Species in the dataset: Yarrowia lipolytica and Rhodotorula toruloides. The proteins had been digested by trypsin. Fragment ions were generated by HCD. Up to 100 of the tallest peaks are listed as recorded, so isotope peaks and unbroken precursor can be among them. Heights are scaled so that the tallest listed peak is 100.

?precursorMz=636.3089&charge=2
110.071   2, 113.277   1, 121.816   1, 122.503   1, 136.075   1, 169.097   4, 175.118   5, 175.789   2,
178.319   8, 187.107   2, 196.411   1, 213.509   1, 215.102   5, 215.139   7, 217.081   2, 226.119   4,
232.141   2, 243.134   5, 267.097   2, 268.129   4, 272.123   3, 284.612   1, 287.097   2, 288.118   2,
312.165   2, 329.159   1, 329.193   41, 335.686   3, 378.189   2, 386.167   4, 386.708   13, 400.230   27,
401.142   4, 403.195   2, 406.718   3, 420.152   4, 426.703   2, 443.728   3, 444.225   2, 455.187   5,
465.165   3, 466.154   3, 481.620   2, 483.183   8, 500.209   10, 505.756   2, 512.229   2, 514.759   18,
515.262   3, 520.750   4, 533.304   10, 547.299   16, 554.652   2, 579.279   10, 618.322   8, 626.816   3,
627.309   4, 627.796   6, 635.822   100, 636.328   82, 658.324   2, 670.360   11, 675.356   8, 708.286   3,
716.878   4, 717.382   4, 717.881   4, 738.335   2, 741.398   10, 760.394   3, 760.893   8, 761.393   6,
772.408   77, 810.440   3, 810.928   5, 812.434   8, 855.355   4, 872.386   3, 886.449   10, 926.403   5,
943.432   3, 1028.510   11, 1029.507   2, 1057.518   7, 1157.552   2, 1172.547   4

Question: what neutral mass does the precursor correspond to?
1270.603 Da, where the mass equals 2 times (m/z − 1.00728).

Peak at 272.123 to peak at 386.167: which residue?
The gap amounts to 114.044; the matching residue is asparagine (N) at residue mass 114.043.

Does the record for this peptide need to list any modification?
Yes. Modification list: deamidation on N2.

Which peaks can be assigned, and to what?
175.12,y1 +R
232.14,y2 +G
329.19,y3 +P
400.23,y4 +A
547.30,y5 +F
675.36,y6 +Q
772.41,y7 +P
386.71,y7 2+
886.45,y8 +N
443.73,y8 2+
1057.52,y10 +GN
1172.55,y11 +N(deam)
215.10,b2 +VN(deam)
272.12,b3 +G
386.17,b4 +N
500.21,b5 +N
872.39,b8 +PQF
943.43,b9 +A
312.17,y3-NH3
658.32,y6-NH3
378.19,y7-NH3 2+
520.75,y10-NH3 2+
483.18,b5-NH3
708.29,b7-NH3
855.36,b8-NH3
926.40,b9-NH3
187.11,a2
627.31,parent-H2O 2+
627.80,parent-NH3 2+
169.10,internal AP
226.12,internal PQ
287.10,internal N(deam)GN
401.14,internal N(deam)GNN
444.23,internal PQFA

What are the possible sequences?
VN(deam)GNNPQFAPGR [99%]

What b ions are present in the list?
b2, b3, b4, b5, b8 and b9.